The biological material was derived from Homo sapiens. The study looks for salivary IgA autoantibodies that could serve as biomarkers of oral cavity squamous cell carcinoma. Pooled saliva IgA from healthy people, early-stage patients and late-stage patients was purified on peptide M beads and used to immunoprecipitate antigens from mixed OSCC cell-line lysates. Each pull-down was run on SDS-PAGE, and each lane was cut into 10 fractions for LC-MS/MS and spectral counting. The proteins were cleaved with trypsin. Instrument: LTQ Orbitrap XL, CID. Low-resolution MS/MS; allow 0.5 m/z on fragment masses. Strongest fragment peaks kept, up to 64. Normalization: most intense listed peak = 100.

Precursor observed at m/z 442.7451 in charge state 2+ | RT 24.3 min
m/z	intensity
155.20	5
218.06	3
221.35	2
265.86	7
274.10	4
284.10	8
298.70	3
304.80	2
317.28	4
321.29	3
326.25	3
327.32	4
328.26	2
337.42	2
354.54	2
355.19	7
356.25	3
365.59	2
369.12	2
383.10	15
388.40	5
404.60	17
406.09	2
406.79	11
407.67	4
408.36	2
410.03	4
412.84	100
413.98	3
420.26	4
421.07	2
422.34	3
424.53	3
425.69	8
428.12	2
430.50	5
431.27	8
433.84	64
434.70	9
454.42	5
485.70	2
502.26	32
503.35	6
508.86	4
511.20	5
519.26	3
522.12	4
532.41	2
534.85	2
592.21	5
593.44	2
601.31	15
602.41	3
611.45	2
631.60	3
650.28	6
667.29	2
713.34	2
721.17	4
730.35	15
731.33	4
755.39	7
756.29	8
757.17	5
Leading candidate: GPEVANVAK - 99%
PTMs: none
Calculated mass: 883.4763 Da
Matched intensity: 41%
Backbone bonds with an ion: 6 of 8
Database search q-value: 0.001
Source protein: Polymeric immunoglobulin receptor (PIGR, P01833)
Species: Homo sapiens
Specificity: one end was not made by the enzyme
Explained peaks:
| m/z | ion |
|---|---|
| 218.06 | y2 |
| 317.28 | y3 |
| 431.27 | y4 |
| 502.26 | y5 |
| 601.31 | y6 |
| 730.35 | y7 |
| 155.20 | b2 |
| 284.10 | b3 |
| 383.10 | b4 |
| 667.29 | b7 |
| 713.34 | y7-NH3 |
| 650.28 | b7-NH3 |
| 355.19 | a4 |
| 433.84 | prec-H2O++ |
| 503.35 | y5 iso1 |
| 602.41 | y6 iso1 |
| 731.33 | y7 iso1 |